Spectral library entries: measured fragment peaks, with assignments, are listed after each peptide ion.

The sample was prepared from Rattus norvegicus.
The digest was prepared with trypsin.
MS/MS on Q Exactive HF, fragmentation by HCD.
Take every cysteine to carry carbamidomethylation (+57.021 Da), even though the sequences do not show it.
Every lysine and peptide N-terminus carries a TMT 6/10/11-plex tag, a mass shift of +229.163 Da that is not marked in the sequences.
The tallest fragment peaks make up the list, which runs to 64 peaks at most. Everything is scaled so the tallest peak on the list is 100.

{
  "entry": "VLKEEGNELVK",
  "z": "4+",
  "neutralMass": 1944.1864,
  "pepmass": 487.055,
  "Mz": [102.056,110.072,116.017,120.081,133.043,158.092,175.119,217.734,230.171,231.113,246.127,248.181,257.141,288.203,329.239,343.254,376.276,393.871,398.703,399.545,400.293,407.215,413.199,421.214,430.288,431.207,448.235,456.749,457.299,459.246,462.233,470.748,475.345,504.740,529.338,544.282,546.281,556.369,557.852,558.348,588.429,590.319,595.303,598.815,600.869,607.346,612.816,614.870,629.384,644.382,659.363,665.397,677.336,679.391,698.400,704.361,706.339,718.906,724.346,774.399,800.435,841.419,861.396,1008.473],
  "rel": [34,100,5,27,9,4,21,11,15,4,4,5,5,10,7,5,38,6,8,9,4,17,4,31,8,12,28,4,12,4,5,18,31,5,5,14,9,6,5,6,5,8,36,8,4,4,7,17,7,4,4,8,4,23,5,13,6,6,25,6,9,5,4,6],
  "label": ["imm. E","","","","","","","","intact tag","","","","","","b1","","y1","","","","b3++","","","","","","","","","","","","y2","","b5++","","","","b6++","","y3","","","","","","","b7++","","","","","","b8++","","","","","","","","","",""]
}
ID confidence: firm